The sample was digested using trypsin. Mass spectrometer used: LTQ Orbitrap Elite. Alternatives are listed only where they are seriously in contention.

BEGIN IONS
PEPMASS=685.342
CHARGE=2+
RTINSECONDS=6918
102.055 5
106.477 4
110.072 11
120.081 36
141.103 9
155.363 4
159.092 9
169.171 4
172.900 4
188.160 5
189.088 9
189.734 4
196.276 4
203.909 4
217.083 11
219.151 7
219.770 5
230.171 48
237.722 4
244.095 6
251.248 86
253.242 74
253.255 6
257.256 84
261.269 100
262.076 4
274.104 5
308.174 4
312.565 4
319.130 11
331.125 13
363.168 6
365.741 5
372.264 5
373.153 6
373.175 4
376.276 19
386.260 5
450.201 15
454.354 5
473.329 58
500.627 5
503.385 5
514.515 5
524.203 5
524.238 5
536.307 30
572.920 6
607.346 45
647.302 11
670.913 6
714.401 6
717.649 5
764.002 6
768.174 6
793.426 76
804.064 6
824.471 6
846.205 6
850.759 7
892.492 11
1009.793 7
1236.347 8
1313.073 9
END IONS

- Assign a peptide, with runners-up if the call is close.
  SEGGFVWAC(cam)K(tmt)
How sure: 99%

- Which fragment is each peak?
  E immonium at 102.055, F immonium at 120.081, W immonium at 159.092, a2 at 189.088, b2 at 217.083, whole tag at 230.171, internal-EGG at 244.095, b3 at 274.104, b4 at 331.125, y1 at 376.276, y2 at 536.307, y3 at 607.346, y4 at 793.426, y5 at 892.492